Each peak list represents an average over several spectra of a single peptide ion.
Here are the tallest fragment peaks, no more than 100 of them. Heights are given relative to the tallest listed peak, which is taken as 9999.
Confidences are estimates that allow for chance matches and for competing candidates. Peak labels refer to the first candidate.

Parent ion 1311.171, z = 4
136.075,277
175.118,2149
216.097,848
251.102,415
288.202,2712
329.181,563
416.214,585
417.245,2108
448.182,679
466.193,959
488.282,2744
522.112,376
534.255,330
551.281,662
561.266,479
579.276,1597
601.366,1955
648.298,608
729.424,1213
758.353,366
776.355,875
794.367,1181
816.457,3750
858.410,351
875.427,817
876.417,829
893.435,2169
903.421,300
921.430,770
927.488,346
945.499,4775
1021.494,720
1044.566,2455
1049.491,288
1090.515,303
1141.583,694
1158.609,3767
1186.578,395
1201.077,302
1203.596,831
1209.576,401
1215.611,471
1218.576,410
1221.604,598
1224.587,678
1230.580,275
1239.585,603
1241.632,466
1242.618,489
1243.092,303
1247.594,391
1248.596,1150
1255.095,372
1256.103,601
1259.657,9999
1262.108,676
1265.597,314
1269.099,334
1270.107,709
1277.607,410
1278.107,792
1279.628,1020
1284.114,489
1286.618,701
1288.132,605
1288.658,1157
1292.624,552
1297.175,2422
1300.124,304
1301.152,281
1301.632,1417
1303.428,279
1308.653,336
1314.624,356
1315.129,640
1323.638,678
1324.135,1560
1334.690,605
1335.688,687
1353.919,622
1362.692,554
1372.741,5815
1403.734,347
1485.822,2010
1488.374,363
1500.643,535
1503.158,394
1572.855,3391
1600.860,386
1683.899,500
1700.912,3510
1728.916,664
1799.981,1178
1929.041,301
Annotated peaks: y1 at 175.118, y2 at 288.202, y3 at 417.245, y4 at 488.282, y5 at 601.366, y6 at 729.424, y7 at 816.457, y8 at 945.499, y9 at 1044.566, y10 at 1158.609, y11 at 1259.657, y12 at 1372.741, y13 at 1485.822, y14 at 1572.855, y15 at 1700.912, y16 at 1799.981, y23++ at 1297.175, y35+++ at 1308.653, y8-H2O at 927.488, y10-NH3 at 1141.583, y15-NH3 at 1683.899, y23-NH3++ at 1288.658, internal-NT at 216.097, internal-YS at 251.102, internal-NTL at 329.181, internal-SSQL at 416.214, internal-YSSQ at 466.193, Imm-Y at 136.075
Best candidate: IELQAQHNLRDSLENTLTESEARYSSQLSQVQSLITNVESQLAEIR
Estimated confidence: 90%
Molecular formula: C221H366N66O81
Monoisotopic mass: 5240.6549 Da
Cleavages seen: 18 of 45
From protein: Keratin, type I cuticular Ha1 (KRT31, Q15323)
Species: Homo sapiens
Residues the ladder does not order: I1-D11, S12-R23, Y24-Q30

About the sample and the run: The origin of the sample is Homo sapiens. Fragmentation mode: HCD.